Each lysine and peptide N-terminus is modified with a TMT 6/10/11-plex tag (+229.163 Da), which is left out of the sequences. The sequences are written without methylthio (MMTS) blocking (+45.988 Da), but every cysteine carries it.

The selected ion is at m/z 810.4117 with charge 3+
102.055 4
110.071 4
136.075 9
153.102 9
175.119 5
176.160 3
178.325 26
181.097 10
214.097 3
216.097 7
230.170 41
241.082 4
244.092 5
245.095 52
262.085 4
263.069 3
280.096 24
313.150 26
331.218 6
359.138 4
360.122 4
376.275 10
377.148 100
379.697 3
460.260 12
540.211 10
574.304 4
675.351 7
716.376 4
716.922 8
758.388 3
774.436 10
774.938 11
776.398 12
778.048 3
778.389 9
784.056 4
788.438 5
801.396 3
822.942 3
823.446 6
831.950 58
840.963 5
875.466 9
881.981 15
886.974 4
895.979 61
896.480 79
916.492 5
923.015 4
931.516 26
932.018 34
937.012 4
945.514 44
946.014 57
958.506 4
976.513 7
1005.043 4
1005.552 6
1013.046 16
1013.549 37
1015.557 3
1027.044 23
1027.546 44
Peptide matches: {"TEGGTTVTVKDDQVYPM[Oxidation]N": "very high"}
Mods: oxidation on M17
Formula: C98[13C]8H171N23[15N]2O37S
Calculated mass: 2428.2198 Da
Cleavages seen: 14 of 17
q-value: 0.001
From protein: Myosin-1 (Myh1, Q5SX40)
Location: 64-81
Precursor neutral mass: 2428.213 Da
Specificity: one end was not made by the enzyme
Stretches of unproven order: V9-K10, M17-N18
Matched peaks: 280.10 -> y2+, 377.15 -> y3+, 540.21 -> y4+, 331.22 -> b1+, 460.26 -> b2+, 574.30 -> b4+, 675.35 -> b5+, 776.40 -> b6+, 875.47 -> b7+, 976.51 -> b8+, 716.92 -> b10++, 774.44 -> b11++, 831.95 -> b12++, 895.98 -> b13++, 945.51 -> b14++, 1027.04 -> b15++, 216.10 -> y2-CH4SO+, 262.09 -> y2-H2O+, 263.07 -> y2-NH3+, 313.15 -> y3-CH4SO+, 359.14 -> y3-H2O+, 360.12 -> y3-NH3+, 758.39 -> b6-H2O+, 958.51 -> b8-H2O+, 822.94 -> b12-H2O++, 886.97 -> b13-H2O++, 244.09 -> int(DQ), 245.10 -> int(PM[Oxidation]), 716.38 -> int(KDDQ), 102.06 -> Imm-E, 136.08 -> Imm-Y, 230.17 -> intact tag, 774.94 -> b11++ M+1, 823.45 -> b12-H2O++ M+1, 896.48 -> b13++ M+1, 946.01 -> b14++ M+1, 1027.55 -> b15++ M+1

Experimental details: The material is from Mus musculus. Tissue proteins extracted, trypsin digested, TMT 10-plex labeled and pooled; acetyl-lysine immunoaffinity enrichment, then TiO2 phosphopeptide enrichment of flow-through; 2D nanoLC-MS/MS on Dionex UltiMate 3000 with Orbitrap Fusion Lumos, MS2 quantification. Recorded for this sample: strain: C57BL/6J; material: quadriceps muscle; extract: TiO2 phosphopeptide enrichment (acetyl-lysine flow-through); sex: female; mixed groups: young, aged, aged + Corylin, pooled reference. Enzymatic digestion was performed using trypsin. The instrument in this experiment was Orbitrap Fusion Lumos.